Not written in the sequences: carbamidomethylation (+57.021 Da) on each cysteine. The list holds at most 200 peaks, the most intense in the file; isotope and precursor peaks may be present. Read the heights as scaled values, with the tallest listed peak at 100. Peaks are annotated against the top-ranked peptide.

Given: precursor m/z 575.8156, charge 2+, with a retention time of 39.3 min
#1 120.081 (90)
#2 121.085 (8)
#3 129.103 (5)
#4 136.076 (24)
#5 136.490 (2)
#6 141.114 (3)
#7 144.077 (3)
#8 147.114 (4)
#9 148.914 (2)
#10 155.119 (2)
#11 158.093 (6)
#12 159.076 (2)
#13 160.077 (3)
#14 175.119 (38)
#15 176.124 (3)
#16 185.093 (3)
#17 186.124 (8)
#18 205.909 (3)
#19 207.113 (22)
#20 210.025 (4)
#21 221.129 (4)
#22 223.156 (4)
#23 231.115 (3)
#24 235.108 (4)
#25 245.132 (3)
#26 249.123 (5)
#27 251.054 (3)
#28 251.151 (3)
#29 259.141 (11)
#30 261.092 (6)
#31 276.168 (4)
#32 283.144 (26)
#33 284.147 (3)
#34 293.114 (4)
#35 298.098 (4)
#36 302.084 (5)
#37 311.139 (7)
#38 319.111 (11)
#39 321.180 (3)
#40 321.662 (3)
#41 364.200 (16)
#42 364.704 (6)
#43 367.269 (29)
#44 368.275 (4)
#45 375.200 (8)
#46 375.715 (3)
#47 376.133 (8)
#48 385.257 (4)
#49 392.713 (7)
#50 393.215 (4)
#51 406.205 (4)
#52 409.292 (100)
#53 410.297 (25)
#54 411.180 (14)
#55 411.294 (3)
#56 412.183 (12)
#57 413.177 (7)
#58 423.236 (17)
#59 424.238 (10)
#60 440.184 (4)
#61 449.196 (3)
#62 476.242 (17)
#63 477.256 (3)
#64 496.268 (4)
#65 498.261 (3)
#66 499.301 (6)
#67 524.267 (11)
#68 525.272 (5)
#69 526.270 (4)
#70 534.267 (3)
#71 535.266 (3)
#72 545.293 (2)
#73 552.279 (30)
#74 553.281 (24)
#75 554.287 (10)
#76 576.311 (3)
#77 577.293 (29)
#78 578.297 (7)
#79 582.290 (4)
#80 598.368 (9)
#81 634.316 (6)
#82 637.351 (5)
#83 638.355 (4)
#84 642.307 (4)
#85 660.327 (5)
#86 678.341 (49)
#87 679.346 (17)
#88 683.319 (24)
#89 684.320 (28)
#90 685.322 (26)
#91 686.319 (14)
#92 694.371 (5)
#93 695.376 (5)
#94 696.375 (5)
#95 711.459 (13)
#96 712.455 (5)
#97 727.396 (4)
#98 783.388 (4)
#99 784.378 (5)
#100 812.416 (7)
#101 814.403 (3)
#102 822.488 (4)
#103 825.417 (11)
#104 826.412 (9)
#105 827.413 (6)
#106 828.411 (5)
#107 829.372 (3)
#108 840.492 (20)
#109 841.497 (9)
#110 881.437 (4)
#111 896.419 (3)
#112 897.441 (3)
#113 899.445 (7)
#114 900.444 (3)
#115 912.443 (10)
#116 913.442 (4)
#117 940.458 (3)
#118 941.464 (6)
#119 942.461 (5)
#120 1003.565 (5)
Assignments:
* 175.119 = y1+ +R
* 385.257 = y3+ +PL
* 499.301 = y4+ +N
* 598.368 = y5+ +V
* 711.459 = y6+ +L
* 840.492 = y7+ +E
* 1003.565 = y8+ +Y
* 311.139 = b2+ +FY
* 440.184 = b3+ +E
* 158.093 = y1-NH3+
* 822.488 = y7-H2O+
* 283.144 = a2+
* 120.081 = imm. F
* 136.076 = imm. Y
* 121.085 = imm. F M+1
* 176.124 = y1+ M+1
* 284.147 = a2+ M+1
* 841.497 = y7+ M+1
Best match: FYELVNPLR [confident]
Molecular formula: C55H83N13O14; Precursor error: -1.4 ppm; Intensity explained: 24%; Species: Homo sapiens; Neutral mass: 1149.617 Da; Order not shown by the fragments: P7-L8

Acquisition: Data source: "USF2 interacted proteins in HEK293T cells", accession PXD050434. The origin of the sample is Homo sapiens. The proteins were cleaved with trypsin. Instrument and fragmentation method: Orbitrap Exploris 240, HCD.